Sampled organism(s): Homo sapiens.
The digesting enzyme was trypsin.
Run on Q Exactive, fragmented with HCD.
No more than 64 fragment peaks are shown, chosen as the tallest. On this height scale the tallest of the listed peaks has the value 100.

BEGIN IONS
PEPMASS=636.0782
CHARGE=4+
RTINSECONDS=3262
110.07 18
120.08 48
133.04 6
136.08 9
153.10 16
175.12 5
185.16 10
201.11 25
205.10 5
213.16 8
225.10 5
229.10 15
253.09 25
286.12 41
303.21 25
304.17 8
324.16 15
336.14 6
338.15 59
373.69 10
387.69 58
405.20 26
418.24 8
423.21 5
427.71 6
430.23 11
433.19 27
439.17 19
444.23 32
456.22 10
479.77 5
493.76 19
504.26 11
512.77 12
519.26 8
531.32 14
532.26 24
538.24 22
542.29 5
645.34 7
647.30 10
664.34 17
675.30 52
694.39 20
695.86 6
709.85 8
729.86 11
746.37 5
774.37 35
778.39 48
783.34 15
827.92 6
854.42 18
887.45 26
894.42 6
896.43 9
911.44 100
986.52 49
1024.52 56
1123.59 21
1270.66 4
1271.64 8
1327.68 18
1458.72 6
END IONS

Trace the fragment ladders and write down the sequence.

Precursor at m/z 636.0782 and 4+, hence neutral mass 2540.284 Da.

For the y series, read from the C-terminus and start from water plus a proton (19.018):
y2 303.21: +284.19 = a mass that would fit K + R
y3 418.24: +115.03 = D
y4 531.32: +113.08 = L/I
y5 694.39: +163.07 = Y
y6 854.42: +160.03 = C(+57.02)
y7 911.44: +57.02 = G
y8 1024.52: +113.08 = L/I
y9 1123.59: +99.07 = V
y10 1270.66: +147.07 = F
y11 1327.68: +57.02 = G
y12 1458.72: +131.04 = M
Difference between MH+ and the last y ion: 1082.57 = a gap, left open

For the b series, read from the N-terminus and start from a proton (1.007):
b2 253.09: +252.08 = a mass that would fit D + H
b3 439.17: +186.08 = W
b4 538.24: +99.07 = V
b5 675.30: +137.06 = H
b6 774.37: +99.07 = V
b7 887.45: +113.08 = L/I
b8 986.52: +99.07 = V
b ion 1271.64: +285.12 = a gap, left open

From b 986.52, y 1458.72 and the neutral mass: 97.06 = P

That gives (252.08 Da)WVHVLVPMGFVLGC[Carbamidomethyl]YLD(284.19 Da); these steps do not settle the rest. L stands for leucine or isoleucine, which have the same mass.

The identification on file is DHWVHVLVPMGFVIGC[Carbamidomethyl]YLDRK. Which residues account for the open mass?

252.08 Da is DH, whose residues add up to 252.086.
284.19 Da is RK, whose residues add up to 284.196.
Its calculated mass is 2540.282 Da, and the precursor gives 2540.284.

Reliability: near certain
Ions assigned: y2 at 303.21, y3 at 418.24, y4 at 531.32, y5 at 694.39, y6 at 854.42, y6^2 at 427.71, y7 at 911.44, y7^2 at 456.22, y8 at 1024.52, y8^2 at 512.77, y9 at 1123.59, y10 at 1270.66, y11 at 1327.68, y11^2 at 664.34, y12 at 1458.72, y12^2 at 729.86, y13^2 at 778.39, y13^3 at 519.26, y14^2 at 827.92, b2 at 253.09, b3 at 439.17, b4 at 538.24, b5 at 675.30, b5^2 at 338.15, b6 at 774.37, b6^2 at 387.69, b7 at 887.45, b7^2 at 444.23, b8 at 986.52, b8^2 at 493.76, b9^2 at 542.29, b11 at 1271.64, b12^2 at 709.85, y7-17 at 894.42, a2 at 225.10, a5 at 647.30, a6 at 746.37, int(VL-28) at 185.16, int(PM-28) at 201.11, int(GF) at 205.10, int(VL) at 213.16, int(PM) at 229.10, int(PMG) at 286.12, int(GFV) at 304.17, int(MGF) at 336.14, int(HWV) at 423.21, int(PMGF) at 433.19, int(PMGFV) at 532.26, int(PMGFVI) at 645.34, immonium H at 110.07, immonium F at 120.08, immonium C(cam) at 133.04, immonium Y at 136.08